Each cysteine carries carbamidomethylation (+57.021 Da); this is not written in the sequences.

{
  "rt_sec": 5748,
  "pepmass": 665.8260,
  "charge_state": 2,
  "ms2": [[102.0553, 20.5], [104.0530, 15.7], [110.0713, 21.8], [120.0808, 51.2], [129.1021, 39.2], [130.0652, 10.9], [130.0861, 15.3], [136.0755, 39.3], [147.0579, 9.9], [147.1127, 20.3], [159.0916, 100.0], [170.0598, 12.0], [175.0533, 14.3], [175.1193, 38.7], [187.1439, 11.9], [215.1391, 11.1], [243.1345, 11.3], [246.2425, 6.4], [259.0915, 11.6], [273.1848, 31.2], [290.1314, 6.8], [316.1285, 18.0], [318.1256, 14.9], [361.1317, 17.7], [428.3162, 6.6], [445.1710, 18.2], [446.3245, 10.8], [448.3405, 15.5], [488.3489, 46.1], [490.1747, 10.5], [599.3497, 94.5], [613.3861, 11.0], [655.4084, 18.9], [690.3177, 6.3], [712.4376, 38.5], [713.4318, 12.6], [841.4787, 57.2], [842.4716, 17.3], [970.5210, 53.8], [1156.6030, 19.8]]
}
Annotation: y1 +R = 175.1193; y5 = 599.3497; y6 +L = 712.4376; y7 +E = 841.4787; y8 +E = 970.5210; y9 +W = 1156.6030; b1 +(carb)-M = 175.0533; b2 +W = 361.1317; b3 +E = 490.1747; a1 = 147.0579; int(EL-CO) = 215.1391; int(EL) = 243.1345; int(EE) = 259.0915; int(WE) = 316.1285; int(WEE) = 445.1710; imm E = 102.0553; imm M = 104.0530; imm W = 159.0916
Leading candidate: (carb)-MWEELPEVVR (confidence 0.99)
Modifications: carbamylation on the N-terminus
Molecular formula: C59H91N15O18S
Monoisotopic mass: 1329.6387 Da
Bonds covered: 6 of 9
Source protein: D-beta-hydroxybutyrate dehydrogenase, mitochondrial (BDH1, Q02338)
Location: 260-269
Order not fixed by the main ion series: P6-V9

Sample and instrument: The origin of the sample is Homo sapiens. Peptides were generated by digestion with trypsin. Spectra were acquired by HCD fragmentation.